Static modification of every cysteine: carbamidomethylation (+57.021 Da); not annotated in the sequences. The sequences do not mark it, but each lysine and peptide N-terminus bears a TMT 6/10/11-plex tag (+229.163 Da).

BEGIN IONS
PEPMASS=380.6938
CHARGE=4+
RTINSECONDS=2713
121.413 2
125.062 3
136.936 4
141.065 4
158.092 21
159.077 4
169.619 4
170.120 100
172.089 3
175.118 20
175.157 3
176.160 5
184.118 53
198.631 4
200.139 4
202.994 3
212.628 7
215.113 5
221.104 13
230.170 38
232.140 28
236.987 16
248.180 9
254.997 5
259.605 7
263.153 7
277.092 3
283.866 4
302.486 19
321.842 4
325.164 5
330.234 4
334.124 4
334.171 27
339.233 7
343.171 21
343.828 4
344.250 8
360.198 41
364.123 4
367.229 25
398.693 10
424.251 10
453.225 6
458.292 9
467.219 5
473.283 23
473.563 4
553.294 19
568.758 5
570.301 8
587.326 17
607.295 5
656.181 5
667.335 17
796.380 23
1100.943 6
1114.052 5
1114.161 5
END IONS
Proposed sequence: HGENEHNLQGR
P(correct): 99%
Calculated monoisotopic mass: 1518.7490 Da
Error: -1.9 ppm
Share of listed intensity explained: 60%
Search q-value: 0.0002
Protein: 6-phosphofructo-2-kinase/fructose-2,6-bisphosphatase 3 (PFKFB3, Q16875)
Order not shown by the fragments: none
Peaks accounted for:
y1: 175.118
y2: 232.140
y3: 360.198
y4: 473.283
y5: 587.326
b1: 367.229
b1^2: 184.118
b2: 424.251
b2^2: 212.628
b3: 553.294
b4: 667.335
b4^2: 334.171
b5: 796.380
b5^2: 398.693
b6^2: 467.219
y1-NH3: 158.092
y2-NH3: 215.113
y3-NH3: 343.171
y3-NH3^2: 172.089
y5-NH3: 570.301
y10-NH3^2: 568.758
b4-H2O^2: 325.164
a1: 339.233
whole tag: 230.170

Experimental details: organism=Homo sapiens. Protease: trypsin. Peptides were fragmented with HCD and the spectra were recorded on Q Exactive.